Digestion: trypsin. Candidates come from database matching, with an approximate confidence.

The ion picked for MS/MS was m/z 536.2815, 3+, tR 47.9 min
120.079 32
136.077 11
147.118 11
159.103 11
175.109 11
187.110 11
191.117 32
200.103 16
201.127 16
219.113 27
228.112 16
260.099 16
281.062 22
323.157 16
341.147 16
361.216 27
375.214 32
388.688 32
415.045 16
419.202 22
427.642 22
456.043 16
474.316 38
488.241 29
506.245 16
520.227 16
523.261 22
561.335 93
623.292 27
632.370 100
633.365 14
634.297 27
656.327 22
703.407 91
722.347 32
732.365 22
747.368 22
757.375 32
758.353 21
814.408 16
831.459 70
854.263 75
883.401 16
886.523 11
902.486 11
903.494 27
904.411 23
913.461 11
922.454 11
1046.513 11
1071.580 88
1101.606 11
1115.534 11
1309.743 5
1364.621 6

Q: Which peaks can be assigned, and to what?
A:
361.216: y3 +SVR
474.316: y4 +I
561.335: y5 +S
632.370: y6 +A
703.407: y7 +A
831.459: y8 +Q
902.486: y9 +A
1101.606: y11 +QA
219.113: b2 +FA
375.214: b4 +GV
506.245: b5 +M
634.297: b6 +Q
904.411: b9 +AAQ
1046.513: b11 +AA
488.241: b5-H2O
758.353: b8-H2O
1115.534: b12-H2O
191.117: a2
187.110: int(SV)
200.103: int(QA)
201.127: int(SI)
120.079: immonium F
633.365: y6 isotope

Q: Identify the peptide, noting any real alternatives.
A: FAGVMQAAQAASISVR
P(correct): 99%
Alternatives: -